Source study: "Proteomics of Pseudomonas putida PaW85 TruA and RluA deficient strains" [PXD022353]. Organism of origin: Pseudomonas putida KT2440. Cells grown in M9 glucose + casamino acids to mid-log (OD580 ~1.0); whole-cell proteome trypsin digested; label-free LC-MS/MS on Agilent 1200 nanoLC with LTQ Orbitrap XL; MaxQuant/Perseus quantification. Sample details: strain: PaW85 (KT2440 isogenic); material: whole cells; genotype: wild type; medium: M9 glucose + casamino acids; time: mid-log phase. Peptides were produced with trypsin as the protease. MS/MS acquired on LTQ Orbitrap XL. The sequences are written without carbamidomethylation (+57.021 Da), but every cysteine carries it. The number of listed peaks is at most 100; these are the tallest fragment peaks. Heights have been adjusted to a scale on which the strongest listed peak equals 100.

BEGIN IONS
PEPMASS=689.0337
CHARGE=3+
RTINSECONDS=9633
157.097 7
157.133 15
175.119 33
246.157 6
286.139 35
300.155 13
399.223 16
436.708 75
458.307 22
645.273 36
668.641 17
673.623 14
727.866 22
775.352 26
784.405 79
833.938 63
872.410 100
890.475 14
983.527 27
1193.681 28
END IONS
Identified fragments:
157.10 b2+
175.12 y1+
246.16 y2+
286.14 b3+
300.16 internal GEL
399.22 b4+
436.71 y8++
727.87 y13++
775.35 y7+
784.41 y14++
833.94 y15++
872.41 y8+
890.48 y16++
1193.68 b11+
Candidate: VGELVLSREPLPGLDDEAR, high
Modifications: none | Molecular formula: C89H149N25O31 | Precursor error: -2.8 ppm | Bonds covered: 9 of 18 | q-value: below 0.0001 | Protein match: ATP-dependent helicase HrpB (hrpB, Q88DQ1) | Order not shown by the fragments: V1-G2, S7-L11, G13-E17